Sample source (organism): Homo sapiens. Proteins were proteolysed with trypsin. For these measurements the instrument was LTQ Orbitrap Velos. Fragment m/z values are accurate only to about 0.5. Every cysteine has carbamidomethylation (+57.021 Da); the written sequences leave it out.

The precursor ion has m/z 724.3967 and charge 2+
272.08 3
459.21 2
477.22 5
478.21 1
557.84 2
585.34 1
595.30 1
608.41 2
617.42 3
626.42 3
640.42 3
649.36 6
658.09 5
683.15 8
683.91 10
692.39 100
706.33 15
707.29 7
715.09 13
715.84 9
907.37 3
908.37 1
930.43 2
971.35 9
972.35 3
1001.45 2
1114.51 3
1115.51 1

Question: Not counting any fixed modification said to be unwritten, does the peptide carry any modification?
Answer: Reportable modification: yes; oxidation on M2, a heavy SILAC label on R6 and a SILAC label on K12.

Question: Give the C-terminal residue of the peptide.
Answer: The residue is lysine (K).

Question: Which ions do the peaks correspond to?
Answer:
477.22 y_4
930.43 y_8
1001.45 y_9 +A
1114.51 y_10 +L
971.35 b_8
649.36 b_11++ +PTQ
459.21 y_4-H2O
715.09 parent-H2O++
478.21 y_4 isotope
972.35 b_8 isotope
1115.51 y_10 isotope

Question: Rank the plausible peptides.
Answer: WM(ox)LAGR(+6)PHPTQK(+4) (confidence 98%)

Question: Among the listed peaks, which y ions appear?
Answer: y4, y8, y9 and y10.

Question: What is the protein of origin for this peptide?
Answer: Acetyl-CoA carboxylase 1 (ACACA, Q13085), residues 1936 to 1947.

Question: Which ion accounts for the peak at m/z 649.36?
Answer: The annotation at m/z 649.36 is b_11++, which stands for the first 11 residues (WMLAGRPHPTQ), charge 2+.

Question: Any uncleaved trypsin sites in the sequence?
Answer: Zero missed sites.